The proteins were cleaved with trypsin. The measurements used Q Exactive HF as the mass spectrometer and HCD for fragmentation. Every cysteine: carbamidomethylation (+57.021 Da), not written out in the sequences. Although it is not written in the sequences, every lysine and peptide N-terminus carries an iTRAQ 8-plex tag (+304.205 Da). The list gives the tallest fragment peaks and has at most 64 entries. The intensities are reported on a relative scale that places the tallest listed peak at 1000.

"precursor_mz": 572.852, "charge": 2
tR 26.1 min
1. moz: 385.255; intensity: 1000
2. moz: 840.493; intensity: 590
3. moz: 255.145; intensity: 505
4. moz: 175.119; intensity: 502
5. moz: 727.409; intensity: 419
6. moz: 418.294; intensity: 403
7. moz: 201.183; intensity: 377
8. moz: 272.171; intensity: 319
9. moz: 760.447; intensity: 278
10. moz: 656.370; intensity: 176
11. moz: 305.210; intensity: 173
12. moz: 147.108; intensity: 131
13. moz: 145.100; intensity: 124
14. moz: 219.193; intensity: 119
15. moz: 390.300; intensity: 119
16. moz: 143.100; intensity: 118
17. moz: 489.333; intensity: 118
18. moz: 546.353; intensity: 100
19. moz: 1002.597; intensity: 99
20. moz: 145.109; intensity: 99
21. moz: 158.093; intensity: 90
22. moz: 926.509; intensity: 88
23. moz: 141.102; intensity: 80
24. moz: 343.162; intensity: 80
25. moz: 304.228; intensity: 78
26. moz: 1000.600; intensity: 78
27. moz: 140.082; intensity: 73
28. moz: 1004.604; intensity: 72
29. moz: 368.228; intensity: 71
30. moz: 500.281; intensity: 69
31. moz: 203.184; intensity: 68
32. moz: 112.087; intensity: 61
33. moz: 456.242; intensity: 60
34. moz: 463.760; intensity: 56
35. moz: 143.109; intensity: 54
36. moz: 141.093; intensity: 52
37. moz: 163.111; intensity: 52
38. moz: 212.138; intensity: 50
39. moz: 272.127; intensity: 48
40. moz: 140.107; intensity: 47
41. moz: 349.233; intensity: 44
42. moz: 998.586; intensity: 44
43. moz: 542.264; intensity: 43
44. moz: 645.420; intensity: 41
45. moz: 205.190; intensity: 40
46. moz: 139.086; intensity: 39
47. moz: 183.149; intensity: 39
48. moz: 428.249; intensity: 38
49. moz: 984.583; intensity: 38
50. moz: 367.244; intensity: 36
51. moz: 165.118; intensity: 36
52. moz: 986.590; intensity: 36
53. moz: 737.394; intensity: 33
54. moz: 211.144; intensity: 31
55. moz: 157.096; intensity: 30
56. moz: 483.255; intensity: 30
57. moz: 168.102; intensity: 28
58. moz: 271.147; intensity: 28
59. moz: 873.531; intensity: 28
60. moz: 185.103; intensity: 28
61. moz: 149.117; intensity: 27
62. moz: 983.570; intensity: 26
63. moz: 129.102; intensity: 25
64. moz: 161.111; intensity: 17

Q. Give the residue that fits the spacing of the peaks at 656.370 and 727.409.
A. A difference of 71.039 is observed; it matches alanine (A), residue mass 71.037.

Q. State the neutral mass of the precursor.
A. 1143.689 Da, calculated as (m/z − 1.00728) × 2.

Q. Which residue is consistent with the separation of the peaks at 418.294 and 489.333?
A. Delta = 71.039; match: alanine (A) (residue mass 71.037).

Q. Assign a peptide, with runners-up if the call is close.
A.
1. IAGVDLPR	0.99

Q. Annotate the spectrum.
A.
imm R-NH3	112.087
int GV-CO	129.102
int GV	157.096
y1-NH3	158.093
y1	175.119
int LP-CO	183.149
int LP	211.144
y2-NH3	255.145
y2	272.171
cleaved tag	305.210
int AGVD	343.162
y3-H2O	367.244
y3-NH3	368.228
y3	385.255
a1	390.300
b1	418.294
y4-NH3	483.255
b2	489.333
y4	500.281
b3	546.353
b4	645.420
y6	656.370
y7	727.409
b5	760.447
b6	873.531

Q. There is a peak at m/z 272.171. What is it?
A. m/z 272.171 is y2: the last 2 residues (PR), charge 1+.

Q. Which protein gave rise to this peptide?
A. Small ribosomal subunit protein uS13 (rpsM, B0JY40), residues 4 to 11.

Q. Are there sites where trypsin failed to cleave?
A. Missed sites: 0.